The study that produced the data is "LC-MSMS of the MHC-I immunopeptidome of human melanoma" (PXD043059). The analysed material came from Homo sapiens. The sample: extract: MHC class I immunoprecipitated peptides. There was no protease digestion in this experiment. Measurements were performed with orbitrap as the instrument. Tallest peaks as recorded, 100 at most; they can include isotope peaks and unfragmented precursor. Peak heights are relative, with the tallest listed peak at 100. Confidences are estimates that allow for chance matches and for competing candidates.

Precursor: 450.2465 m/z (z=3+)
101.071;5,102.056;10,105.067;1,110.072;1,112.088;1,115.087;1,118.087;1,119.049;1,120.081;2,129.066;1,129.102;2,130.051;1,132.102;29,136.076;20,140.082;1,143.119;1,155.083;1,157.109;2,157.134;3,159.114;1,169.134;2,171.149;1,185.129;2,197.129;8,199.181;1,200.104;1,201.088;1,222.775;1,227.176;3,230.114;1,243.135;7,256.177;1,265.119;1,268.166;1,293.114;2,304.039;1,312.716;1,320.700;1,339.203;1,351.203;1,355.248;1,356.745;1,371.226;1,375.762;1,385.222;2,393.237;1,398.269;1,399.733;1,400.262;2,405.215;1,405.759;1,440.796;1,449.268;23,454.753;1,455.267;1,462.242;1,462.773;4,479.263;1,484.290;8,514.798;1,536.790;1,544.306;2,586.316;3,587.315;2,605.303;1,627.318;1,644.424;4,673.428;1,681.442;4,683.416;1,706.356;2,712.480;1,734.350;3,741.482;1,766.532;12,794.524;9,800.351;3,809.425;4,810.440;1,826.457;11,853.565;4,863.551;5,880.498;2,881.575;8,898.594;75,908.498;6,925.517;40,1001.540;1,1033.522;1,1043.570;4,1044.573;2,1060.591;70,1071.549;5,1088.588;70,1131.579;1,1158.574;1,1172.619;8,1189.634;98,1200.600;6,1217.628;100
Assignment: RVIDREGVYEI, 99%
Modifications: none
Chemical formula: C59H97N17O19
Calculated mass: 1347.7147 Da
Bonds covered: 8 of 10
Species: Homo sapiens
Residues the ladder does not order: R1-V2, I3-D4
What each peak is:
- 132.102: y1
- 256.177: b2
- 484.290: b4
- 320.700: b5^2+
- 385.222: b6^2+
- 826.457: b7
- 925.517: b8
- 1088.588: b9
- 1217.628: b10
- 243.135: y2-18
- 120.081: b2-17^2+
- 809.425: b7-17
- 405.215: b7-17^2+
- 908.498: b8-17
- 454.753: b8-17^2+
- 1200.600: b10-17
- 1060.591: a9
- 1189.634: a10
- 265.119: internal YE-28
- 293.114: internal YE
- 102.056: imm(E)
- 112.088: imm(R-17)
- 136.076: imm(Y)